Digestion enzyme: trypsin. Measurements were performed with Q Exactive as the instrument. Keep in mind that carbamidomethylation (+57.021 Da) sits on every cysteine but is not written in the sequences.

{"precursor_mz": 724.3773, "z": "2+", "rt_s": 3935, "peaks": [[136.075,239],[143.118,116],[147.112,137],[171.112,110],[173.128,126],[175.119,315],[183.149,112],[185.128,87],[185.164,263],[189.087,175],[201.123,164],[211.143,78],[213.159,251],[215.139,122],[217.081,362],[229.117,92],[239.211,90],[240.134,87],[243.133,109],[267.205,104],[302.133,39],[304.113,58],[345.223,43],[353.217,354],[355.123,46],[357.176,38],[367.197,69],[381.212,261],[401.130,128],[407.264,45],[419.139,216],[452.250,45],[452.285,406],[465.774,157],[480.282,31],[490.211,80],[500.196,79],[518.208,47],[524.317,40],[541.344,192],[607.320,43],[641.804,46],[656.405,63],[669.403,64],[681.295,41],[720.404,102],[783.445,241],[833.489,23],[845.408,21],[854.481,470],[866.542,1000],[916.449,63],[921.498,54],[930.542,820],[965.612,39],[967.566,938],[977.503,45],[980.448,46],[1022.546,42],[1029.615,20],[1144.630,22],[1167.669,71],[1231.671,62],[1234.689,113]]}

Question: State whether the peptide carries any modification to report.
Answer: Yes. Modification(s): oxidation on M9.

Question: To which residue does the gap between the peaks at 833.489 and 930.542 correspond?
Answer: The distance between the peaks is 97.053, which fits the residue mass of proline (P), 97.053.

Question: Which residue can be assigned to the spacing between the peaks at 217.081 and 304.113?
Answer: The difference is 87.032, which corresponds to serine (S), residue mass 87.032.

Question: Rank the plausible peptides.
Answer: SESDVPIIM(+15.99)LTAR (prob. 99%)

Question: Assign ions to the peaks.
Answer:
175.119 y1
189.087 a2
217.081 b2
302.133 internal SDV
304.113 b3
401.130 b4-H2O
419.139 b4
465.774 y8++
490.211 a5
500.196 b5-H2O
518.208 b5
607.320 y5
656.405 y6-CH4SO
720.404 y6
833.489 y7
866.542 y8-CH4SO
930.542 y8
965.612 y9-CH4SO
1029.615 y9
1144.630 y10
1167.669 y11-CH4SO
1231.671 y11